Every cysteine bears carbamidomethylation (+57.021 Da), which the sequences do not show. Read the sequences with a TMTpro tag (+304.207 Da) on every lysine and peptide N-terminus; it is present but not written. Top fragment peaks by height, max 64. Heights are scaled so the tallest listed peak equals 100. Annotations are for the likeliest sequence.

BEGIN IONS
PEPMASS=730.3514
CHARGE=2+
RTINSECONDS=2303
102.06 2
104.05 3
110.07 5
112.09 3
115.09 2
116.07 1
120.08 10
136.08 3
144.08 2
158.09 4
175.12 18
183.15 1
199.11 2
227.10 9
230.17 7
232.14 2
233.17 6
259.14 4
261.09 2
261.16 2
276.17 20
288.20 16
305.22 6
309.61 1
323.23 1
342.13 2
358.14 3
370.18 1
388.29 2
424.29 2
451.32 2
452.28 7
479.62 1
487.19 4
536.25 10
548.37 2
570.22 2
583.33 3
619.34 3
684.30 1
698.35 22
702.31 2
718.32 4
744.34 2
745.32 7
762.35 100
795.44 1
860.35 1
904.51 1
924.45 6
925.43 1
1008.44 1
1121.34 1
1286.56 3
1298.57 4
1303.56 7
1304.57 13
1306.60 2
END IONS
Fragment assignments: E immonium at 102.06, M immonium at 104.05, R-NH3 immonium at 112.09, F immonium at 120.08, y1-NH3+ at 158.09, y1+ at 175.12, int PE-CO at 199.11, int PE at 227.10, y2-NH3+ at 259.14, int EM at 261.09, y2+ at 276.17, whole tag at 305.22, int DPE at 342.13, int PEM at 358.14, a1+ at 424.29, b1+ at 452.28, int PEME at 487.19, y4+ at 536.25, b2+ at 583.33, b3+ at 698.35, y6-H2O+ at 744.34, y6-NH3+ at 745.32, y6+ at 762.35, y7-NH3+ at 860.35, b5+ at 924.45
Best hit: FMDPEMETR - 99%
Mods: only the fixed ones | Elemental formula: C56[13C]7H99N13[15N]2O20S2 | Theoretical neutral mass: 1458.6808 Da | Mass error: +5.1 ppm | Bond coverage: 6 of 8 | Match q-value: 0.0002 | Protein: Adenylate cyclase type 3 (Adcy3, Q8VHH7) | Organism: Mus musculus | Observed mass: 1458.688 Da | Order not fixed by the main ion series: P4-E5, M6-E7

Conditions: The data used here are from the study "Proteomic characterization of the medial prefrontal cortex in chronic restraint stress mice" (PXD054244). The sample was prepared from Mus musculus. Conditions of this sample: material: medial prefrontal cortex. Peptides were produced with trypsin as the protease. Run on Orbitrap Fusion Lumos.